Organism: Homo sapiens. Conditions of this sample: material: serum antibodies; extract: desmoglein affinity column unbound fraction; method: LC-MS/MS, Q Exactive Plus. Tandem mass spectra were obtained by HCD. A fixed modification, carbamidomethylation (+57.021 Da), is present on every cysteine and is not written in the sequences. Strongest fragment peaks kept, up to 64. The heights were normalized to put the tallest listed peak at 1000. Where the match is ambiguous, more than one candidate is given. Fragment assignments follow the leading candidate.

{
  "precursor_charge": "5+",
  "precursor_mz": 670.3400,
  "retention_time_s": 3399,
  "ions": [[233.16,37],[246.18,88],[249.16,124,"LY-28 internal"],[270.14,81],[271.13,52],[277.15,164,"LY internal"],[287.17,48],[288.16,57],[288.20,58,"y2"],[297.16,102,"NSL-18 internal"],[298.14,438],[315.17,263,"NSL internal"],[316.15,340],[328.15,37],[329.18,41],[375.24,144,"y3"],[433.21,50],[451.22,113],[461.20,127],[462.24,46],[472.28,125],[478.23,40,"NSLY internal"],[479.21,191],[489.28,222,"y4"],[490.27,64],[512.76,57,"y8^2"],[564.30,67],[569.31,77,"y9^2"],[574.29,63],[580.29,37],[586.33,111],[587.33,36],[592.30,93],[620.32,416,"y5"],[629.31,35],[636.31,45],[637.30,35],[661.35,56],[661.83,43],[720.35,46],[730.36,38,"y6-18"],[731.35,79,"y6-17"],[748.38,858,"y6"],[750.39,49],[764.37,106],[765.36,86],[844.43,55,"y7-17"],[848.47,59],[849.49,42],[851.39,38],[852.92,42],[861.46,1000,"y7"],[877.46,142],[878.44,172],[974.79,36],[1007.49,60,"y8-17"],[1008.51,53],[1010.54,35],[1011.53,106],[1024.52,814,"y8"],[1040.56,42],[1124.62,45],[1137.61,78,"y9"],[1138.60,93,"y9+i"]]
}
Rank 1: [+43.0058]-GYADSVKGRFTISRDNAKNSLYLQMNSLR
Probability: 90%
Modified residues: carbamylation on the N-terminus
Chemical formula: C143H231N45O46S
Error: -6.1 ppm
Bonds covered: 8 of 28